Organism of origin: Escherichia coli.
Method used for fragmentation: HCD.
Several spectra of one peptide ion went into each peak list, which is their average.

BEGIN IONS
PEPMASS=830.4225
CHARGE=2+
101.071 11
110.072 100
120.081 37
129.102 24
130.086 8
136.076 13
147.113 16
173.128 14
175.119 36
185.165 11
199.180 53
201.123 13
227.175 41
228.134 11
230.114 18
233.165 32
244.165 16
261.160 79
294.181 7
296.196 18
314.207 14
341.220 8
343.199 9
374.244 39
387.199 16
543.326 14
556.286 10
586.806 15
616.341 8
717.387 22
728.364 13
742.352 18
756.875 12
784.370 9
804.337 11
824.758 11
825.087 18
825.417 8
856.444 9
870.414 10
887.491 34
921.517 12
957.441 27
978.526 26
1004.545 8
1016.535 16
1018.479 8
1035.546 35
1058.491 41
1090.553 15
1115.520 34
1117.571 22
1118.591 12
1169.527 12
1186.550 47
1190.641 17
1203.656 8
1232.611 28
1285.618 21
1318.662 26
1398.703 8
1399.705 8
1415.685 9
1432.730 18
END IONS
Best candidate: LFLVQ[Deamidated]TSQGEYFAR
Match confidence: firm, 99%
Mods: deamidation on Q5
Calculated mass: 1658.8304 Da
Explained intensity: 28%
Bond coverage: 8 of 13
Residues the ladder does not order: L1-F2, V4-Q5, G9-E10, Y11-A13
Annotation: y1 175.12; y4 556.29; y6 742.35; y7 870.41; y8 957.44; y9 1058.49; b2 261.16; b3 374.24; y10-H2O 1169.53; a2 233.17; Q immonium 101.07; F immonium 120.08; Y immonium 136.08